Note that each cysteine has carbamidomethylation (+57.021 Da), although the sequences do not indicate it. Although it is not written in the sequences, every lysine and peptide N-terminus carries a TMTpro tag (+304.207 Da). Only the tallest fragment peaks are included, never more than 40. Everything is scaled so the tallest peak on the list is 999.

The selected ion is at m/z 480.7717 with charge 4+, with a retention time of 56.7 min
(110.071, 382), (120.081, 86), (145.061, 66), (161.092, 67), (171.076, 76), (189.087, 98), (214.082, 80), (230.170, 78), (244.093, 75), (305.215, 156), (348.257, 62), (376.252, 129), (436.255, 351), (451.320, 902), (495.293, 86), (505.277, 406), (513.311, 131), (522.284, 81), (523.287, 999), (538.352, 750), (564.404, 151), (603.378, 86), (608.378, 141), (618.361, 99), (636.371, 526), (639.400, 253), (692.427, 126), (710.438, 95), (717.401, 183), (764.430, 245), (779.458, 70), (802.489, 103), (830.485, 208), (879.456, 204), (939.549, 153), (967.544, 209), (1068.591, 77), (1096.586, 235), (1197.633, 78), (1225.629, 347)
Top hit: AHFGIHEEMLK, very strong
Elemental formula: C75[13C]14H140N18[15N]4O22S; Theoretical neutral mass: 1919.0584 Da; Matched intensity: 42%; Backbone bonds with an ion: 9 of 10; Residues the ladder does not order: F3-G4
Peak identities: 451.320 -> y_1 +K, 564.404 -> y_2 +L, 376.252 -> b_1 +A, 513.311 -> b_2 +H, 717.401 -> b_4 +FG, 830.485 -> b_5 +I, 967.544 -> b_6 +H, 1096.586 -> b_7 +E, 1225.629 -> b_8 +E, 348.257 -> a_1, 802.489 -> a_5, 939.549 -> a_6, 1068.591 -> a_7, 1197.633 -> a_8, 110.071 -> Imm-H, 120.081 -> Imm-F, 305.215 -> cleaved tag

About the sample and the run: Source species: Rattus norvegicus. Experimental condition: material: hippocampus; time: young adult (8 weeks old at start); tmt mix: ethanol gavage and water gavage rats; fraction: 5. Proteolysis: trypsin. Instrument of acquisition: Q Exactive HF.